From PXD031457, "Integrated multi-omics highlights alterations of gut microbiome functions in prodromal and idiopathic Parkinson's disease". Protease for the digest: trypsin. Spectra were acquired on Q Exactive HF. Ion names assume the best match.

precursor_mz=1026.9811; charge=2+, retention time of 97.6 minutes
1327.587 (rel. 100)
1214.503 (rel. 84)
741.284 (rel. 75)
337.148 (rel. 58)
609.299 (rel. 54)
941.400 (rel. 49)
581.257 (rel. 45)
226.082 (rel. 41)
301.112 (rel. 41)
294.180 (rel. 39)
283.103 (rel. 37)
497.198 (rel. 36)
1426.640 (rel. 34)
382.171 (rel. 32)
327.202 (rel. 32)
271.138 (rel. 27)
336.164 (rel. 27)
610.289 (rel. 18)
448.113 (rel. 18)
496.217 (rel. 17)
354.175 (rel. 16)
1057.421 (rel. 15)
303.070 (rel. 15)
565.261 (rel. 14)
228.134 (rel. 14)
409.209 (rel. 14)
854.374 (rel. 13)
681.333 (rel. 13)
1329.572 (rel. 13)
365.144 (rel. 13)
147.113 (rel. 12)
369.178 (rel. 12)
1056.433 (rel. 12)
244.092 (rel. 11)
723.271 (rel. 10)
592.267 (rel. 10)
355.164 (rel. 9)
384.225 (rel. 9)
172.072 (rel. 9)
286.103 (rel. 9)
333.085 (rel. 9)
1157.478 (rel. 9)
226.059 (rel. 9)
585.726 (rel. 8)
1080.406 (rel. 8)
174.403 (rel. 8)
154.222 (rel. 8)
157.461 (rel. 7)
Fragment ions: 147.11 = y1, 294.18 = y2, 409.21 = y3, 581.26 = y5, 741.28 = y6, 854.37 = y7, 941.40 = y8, 1056.43 = y9, 1157.48 = y10, 1214.50 = y11, 1327.59 = y12, 1426.64 = y13, 244.09 = b2, 301.11 = b3, 723.27 = y6-H2O, 226.08 = b2-H2O, 283.10 = b3-H2O, 382.17 = b4-H2O, 496.22 = b5-H2O, 497.20 = b5-NH3, 609.30 = b6-H2O, 610.29 = b6-NH3, 172.07 = int(NG), 228.13 = int(NL), 271.14 = int(NGV), 327.20 = int(VNL), 333.09 = int(C(+57.02)GD), 384.23 = int(GVNL), 448.11 = int(C(+57.02)GDD), 1057.42 = y9 M+1
Suggested sequence: ENGVNLVLGTDSIC(+57.02)GDDFK (99%)
Molecular formula: C86H137N23O33S
Monoisotopic mass: 2051.9470 Da
Precursor mass error: +0.3 ppm
Bonds covered: 14 of 18
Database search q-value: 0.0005